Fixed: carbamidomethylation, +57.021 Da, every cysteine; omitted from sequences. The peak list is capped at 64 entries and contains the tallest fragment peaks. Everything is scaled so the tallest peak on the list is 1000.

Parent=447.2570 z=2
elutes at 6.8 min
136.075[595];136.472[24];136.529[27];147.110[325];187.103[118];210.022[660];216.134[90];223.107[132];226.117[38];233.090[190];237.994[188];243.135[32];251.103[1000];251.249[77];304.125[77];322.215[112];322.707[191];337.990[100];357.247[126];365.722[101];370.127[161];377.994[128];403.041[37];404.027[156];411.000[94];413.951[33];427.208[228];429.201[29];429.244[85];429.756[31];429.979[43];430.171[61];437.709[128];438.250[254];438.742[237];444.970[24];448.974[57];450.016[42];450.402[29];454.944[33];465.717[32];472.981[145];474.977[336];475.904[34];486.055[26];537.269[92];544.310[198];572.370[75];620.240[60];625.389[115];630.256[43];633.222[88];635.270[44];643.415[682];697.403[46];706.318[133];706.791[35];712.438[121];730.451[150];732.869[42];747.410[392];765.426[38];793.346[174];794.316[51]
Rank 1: YSASKPLK
Estimated probability: 0.95
PTMs: none
Share of listed intensity explained: 48%
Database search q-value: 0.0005
Protein match: Adenosylhomocysteinase (AHCY, P23526)
Species: Homo sapiens
Peak annotations:
m/z 357.247: y3
m/z 572.370: y5
m/z 643.415: y6
m/z 322.215: y6²⁺
m/z 730.451: y7
m/z 365.722: y7²⁺
m/z 251.103: b2
m/z 537.269: b5
m/z 747.410: b7
m/z 712.438: y7-H2O
m/z 233.090: b2-H2O
m/z 304.125: b3-H2O
m/z 223.107: a2
m/z 438.250: precursor-H2O²⁺
m/z 438.742: precursor-NH3²⁺
m/z 216.134: internal SK
m/z 136.075: immonium Y

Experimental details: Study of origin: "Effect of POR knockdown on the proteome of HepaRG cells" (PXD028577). Derived from Homo sapiens. Experimental condition: strain: HepaRG; material: differentiated HepaRG cells. Cleavage enzyme: trypsin. Note that the instrument was 6550 iFunnel Q-TOF LC/MS.